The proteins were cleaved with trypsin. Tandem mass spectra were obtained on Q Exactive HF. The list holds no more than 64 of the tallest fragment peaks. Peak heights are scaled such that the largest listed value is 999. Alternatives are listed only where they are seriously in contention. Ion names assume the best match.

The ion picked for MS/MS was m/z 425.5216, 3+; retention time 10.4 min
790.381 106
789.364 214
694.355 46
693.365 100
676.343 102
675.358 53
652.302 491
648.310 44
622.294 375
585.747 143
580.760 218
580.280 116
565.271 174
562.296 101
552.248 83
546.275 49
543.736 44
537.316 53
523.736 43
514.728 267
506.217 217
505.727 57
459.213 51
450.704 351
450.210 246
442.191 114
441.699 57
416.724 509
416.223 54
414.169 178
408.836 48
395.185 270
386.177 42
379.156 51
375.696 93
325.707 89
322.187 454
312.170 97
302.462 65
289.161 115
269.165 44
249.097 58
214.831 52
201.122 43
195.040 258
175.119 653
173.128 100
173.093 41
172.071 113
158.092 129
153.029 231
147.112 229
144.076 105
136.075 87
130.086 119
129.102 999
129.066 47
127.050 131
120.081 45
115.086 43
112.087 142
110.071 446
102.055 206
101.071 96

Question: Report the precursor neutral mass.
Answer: 1273.543 Da, which is the difference m/z − 1.00728 multiplied by 3.

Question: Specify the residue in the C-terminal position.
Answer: R (arginine).

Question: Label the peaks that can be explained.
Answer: 175.119 y1; 652.302 y5; 322.187 y2; 110.071 immonium H; 450.704 y7-NH3(2+); 395.185 y6(2+); 514.728 y8-H2O(2+); 450.210 y7-H2O(2+); 580.760 y10(2+); 789.364 y6; 102.055 immonium E; 565.271 y4; 112.087 immonium R-NH3; 158.092 y1-NH3; 172.071 b2; 144.076 a2; 101.071 immonium Q; 552.248 y9(2+); 459.213 y7(2+); 120.081 immonium F; 543.736 y9-NH3(2+); 523.736 y8(2+); 386.177 y6-H2O(2+)

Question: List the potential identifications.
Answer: NGGEQHSNEFR
Probability correct: 99%

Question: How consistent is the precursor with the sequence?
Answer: The mass error is -0.5 ppm, as the calculated m/z is 425.5218.

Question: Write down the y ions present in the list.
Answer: y1, y2, y4, y5, y6, y7, y8, y9 and y10.

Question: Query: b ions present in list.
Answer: b2.

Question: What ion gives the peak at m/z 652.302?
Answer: m/z 652.302 is identified as y5, representing the last 5 residues (SNEFR), charge 1+.